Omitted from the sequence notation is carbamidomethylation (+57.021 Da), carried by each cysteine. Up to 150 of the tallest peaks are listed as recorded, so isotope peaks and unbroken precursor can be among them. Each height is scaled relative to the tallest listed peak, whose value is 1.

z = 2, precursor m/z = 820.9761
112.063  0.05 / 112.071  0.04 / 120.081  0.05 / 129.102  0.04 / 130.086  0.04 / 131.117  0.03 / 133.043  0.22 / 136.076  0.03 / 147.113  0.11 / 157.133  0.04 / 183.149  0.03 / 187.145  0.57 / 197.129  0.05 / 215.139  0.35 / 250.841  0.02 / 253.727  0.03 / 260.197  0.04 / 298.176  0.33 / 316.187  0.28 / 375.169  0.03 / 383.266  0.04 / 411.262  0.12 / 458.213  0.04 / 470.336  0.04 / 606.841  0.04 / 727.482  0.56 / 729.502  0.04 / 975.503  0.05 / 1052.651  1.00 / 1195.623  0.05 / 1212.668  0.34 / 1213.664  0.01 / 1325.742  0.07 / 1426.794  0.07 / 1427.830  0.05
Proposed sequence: TITLCPIDTRPIIK
Confidence in the match: very strong
Molecular formula: C73H129N19O21S
Theoretical neutral mass: 1639.9331 Da
Mass error: +2.8 ppm
Share of listed intensity explained: 86%
Cleavages seen: 8 of 13
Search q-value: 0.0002
Source protein: Peptidase, M24 (TPE_1651, S6A0D7)
Residues: 535-548
Peak labels: 129.102 is y1-18; 130.086 is y1-17; 133.043 is imm(C(cam)); 147.113 is y1; 187.145 is a2; 197.129 is b2-18; 215.139 is b2; 260.197 is y2; 298.176 is b3-18; 316.187 is b3; 375.169 is int. TLC; 411.262 is b4-18; 470.336 is y4; 606.841 is y10^2; 727.482 is y6; 1052.651 is y9; 1212.668 is y10; 1213.664 is y10 iso1; 1426.794 is y12

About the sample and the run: Conditions of this sample: organism: Treponema pedis; material: cell pellet. Peptides were generated by digestion with trypsin. Measurements were performed with Q Exactive as the instrument.